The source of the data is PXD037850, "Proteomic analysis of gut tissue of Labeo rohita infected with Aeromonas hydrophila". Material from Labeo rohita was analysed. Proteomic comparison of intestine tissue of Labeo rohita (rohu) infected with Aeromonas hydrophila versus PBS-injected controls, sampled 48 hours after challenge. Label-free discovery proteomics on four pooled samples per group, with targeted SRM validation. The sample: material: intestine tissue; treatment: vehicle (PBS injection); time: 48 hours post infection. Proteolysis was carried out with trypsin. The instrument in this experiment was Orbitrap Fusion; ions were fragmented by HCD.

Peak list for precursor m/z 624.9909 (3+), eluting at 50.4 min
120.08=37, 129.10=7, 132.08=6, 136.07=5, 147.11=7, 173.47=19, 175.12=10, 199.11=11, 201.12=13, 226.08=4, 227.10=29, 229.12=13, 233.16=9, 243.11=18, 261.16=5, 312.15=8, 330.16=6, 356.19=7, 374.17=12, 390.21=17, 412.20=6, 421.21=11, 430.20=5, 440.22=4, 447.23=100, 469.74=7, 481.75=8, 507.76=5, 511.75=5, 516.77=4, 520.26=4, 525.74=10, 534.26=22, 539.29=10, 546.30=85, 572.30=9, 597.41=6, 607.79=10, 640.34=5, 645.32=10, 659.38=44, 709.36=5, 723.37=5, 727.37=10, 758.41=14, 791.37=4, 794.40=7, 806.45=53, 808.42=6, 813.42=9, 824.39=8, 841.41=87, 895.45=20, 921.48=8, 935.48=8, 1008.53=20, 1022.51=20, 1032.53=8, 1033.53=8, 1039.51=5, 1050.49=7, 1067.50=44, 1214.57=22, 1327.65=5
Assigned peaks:
175.12: y1
390.21: y4
447.23: y5
546.30: y6
659.38: y7
806.45: y8
935.48: y9
516.77: y10^2
440.22: b4
539.29: b5
640.34: b6
727.37: b7
841.41: b8
421.21: b8^2
469.74: b9^2
1067.50: b10
534.26: b10^2
1214.57: b11
607.79: b11^2
1327.65: b12
430.20: y5-NH3
507.76: y10-H2O^2
709.36: b7-H2O
824.39: b8-NH3
412.20: b8-H2O^2
525.74: b10-NH3^2
813.42: a8
1039.51: a10
199.11: int. PE-CO
201.12: int. VT
227.10: int. PE
229.12: int. EV
233.16: int. FI-CO
261.16: int. FI
312.15: int. EVT-H2O
330.16: int. EVT
374.17: int. PEF
120.08: imm F
Possible peptides: {"RPGEVTSNPEFIVGGASR": 0.99}
Modifications: none | Error: +1.0 ppm | Source protein: Calpain-2 catalytic subunit-like protein (ROHU_009303, A0A498MZM9) | Stretches of unproven order: R1-E4, G15-S17